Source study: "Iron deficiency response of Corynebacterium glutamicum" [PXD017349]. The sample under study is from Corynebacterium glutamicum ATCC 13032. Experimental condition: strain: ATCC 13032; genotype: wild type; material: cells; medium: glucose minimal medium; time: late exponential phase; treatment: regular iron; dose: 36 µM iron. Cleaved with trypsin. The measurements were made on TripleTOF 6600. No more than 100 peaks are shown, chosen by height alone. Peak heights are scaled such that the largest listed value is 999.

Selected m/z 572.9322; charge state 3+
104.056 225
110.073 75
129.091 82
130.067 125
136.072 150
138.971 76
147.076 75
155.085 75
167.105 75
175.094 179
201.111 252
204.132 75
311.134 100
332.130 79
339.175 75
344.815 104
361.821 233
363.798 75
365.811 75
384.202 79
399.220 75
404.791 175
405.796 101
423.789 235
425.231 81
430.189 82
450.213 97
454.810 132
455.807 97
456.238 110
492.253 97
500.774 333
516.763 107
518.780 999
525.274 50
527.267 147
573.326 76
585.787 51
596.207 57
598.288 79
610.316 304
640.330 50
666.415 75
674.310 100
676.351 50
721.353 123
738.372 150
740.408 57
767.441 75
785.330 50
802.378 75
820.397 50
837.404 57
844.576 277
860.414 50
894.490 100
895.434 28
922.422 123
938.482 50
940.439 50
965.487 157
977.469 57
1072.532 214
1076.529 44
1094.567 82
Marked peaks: 104.056 = immonium M, 110.073 = immonium H, 175.094 = a2, 332.130 = b3, 399.220 = y3, 456.238 = y4, 527.267 = y5, 674.310 = y6, 738.372 = y7-CH4SO, 785.330 = y7-NH3, 802.378 = y7, 940.439 = y9-H2O
First choice: MAEVEQAGVQM(ox)AGHSR, probability 0.90
PTMs: oxidation on M11 | Error: +1.6 ppm | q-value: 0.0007 | Protein: Phage shock protein A (IM30), suppresses sigma54-dependent transcription (Cgl1961, Q8NP60) | Order taken from the database: M1-E3, V4-V9, H14-R16